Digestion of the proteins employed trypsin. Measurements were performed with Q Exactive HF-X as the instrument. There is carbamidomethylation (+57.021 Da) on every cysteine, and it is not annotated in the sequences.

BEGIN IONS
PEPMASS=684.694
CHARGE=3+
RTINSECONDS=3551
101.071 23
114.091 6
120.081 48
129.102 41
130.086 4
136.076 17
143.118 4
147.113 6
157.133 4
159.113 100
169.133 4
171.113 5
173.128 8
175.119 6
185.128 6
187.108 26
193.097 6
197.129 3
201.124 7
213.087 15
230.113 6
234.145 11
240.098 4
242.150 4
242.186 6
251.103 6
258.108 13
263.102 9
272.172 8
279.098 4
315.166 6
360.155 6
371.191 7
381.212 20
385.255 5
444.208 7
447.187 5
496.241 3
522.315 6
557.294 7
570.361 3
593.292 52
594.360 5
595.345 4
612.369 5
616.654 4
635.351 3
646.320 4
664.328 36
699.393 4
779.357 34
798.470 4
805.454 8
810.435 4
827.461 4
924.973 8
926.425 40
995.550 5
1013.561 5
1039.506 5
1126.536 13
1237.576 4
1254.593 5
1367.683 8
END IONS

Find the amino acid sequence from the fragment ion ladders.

Precursor (3+) at m/z 684.694: neutral mass 2051.060 Da.

Beginning at water plus a proton (19.018), read the y ions from the C-terminus:
y1 147.113: +128.095 = K
y2 234.145: +87.032 = S
y3 381.212: +147.067 = F
y4 496.241: +115.029 = D
y5 593.292: +97.051 = P
y6 664.328: +71.036 = A
y7 779.357: +115.029 = D
y8 926.425: +147.068 = F
y9 1039.506: +113.081 = L/I
y10 1126.536: +87.030 = S
y11 1254.593: +128.057 = Q
y12 1367.683: +113.090 = L/I
Beyond the last y ion, up to the whole peptide (MH+): 684.38 = an unassigned stretch

b series, read from the N-terminus, beginning at a proton (1.007):
b2 187.108: +186.101 = a gap, perhaps S + V
b3 315.166: +128.058 = Q
b4 444.208: +129.042 = E
b5 557.294: +113.086 = L/I
b7 798.470: +241.176 = a gap, perhaps K + L/I
b9 1013.561: +215.091 = a gap, perhaps N + T, or Q + S

Between the cleavages of b 557.294 and y 1367.683, by the precursor mass: 128.10 = K

These singly charged ions give only part of the sequence: [gap 186.101]QELKLQSLFDAPDFSK. I and L are not distinguished.

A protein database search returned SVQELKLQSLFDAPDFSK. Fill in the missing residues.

186.101 = SV (calculated 186.100)
Calculated mass 2051.058 Da; observed 2051.060 Da.

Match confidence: 0.99
Ions assigned:
  101.071 imm(Q)
  120.081 imm(F)
  129.102 y1-H2O
  130.086 y1-NH3
  147.113 y1
  159.113 a2
  173.128 internal SL-CO
  187.108 b2
  201.124 internal SL
  213.087 internal PD
  230.113 internal QE-CO
  234.145 y2
  240.098 internal QE-H2O
  242.150 internal LQ
  242.186 internal LK
  258.108 internal QE
  263.102 internal FD
  315.166 b3
  360.155 internal PDF
  371.191 internal QEL
  381.212 y3
  444.208 b4
  447.187 internal PDFS
  496.241 y4
  557.294 b5
  593.292 y5
  646.320 y6-H2O
  664.328 y6
  779.357 y7
  798.470 b7
  924.973 y16-NH3 2+
  926.425 y8
  995.550 b9-H2O
  1013.561 b9
  1039.506 y9
  1126.536 y10
  1237.576 y11-NH3
  1254.593 y11
  1367.683 y12